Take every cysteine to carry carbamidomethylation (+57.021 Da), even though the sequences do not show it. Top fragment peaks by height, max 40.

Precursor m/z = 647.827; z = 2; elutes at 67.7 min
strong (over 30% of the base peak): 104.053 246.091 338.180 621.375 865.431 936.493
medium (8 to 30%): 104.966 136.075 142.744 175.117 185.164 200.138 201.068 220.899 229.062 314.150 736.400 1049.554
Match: MNIAEDALVYR
Conf.: confident, 99%
Molecular formula: C56H91N15O18S; Intensity explained: 80%; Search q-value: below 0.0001; Species: Streptococcus pneumoniae; Order not shown by the fragments: M1-N2, A7-V9
Marked peaks:
104.053	imm M
136.075	imm Y
175.117	y1+
229.062	b2-NH3+
246.091	b2+
338.180	y2+
621.375	y5+
736.400	y6+
865.431	y7+
936.493	y8+
1049.554	y9+

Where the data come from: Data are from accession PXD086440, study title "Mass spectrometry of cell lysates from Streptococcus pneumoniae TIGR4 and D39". The study's record names Streptococcus pneumoniae TIGR4 and Streptococcus pneumoniae D39. Sample details: strain: TIGR4; genotype: wild type; material: cell lysate; extract: size-exclusion fractions 4-5, >10 kDa, SDS-PAGE band. For digestion, trypsin was used. MS used: Q Exactive HF.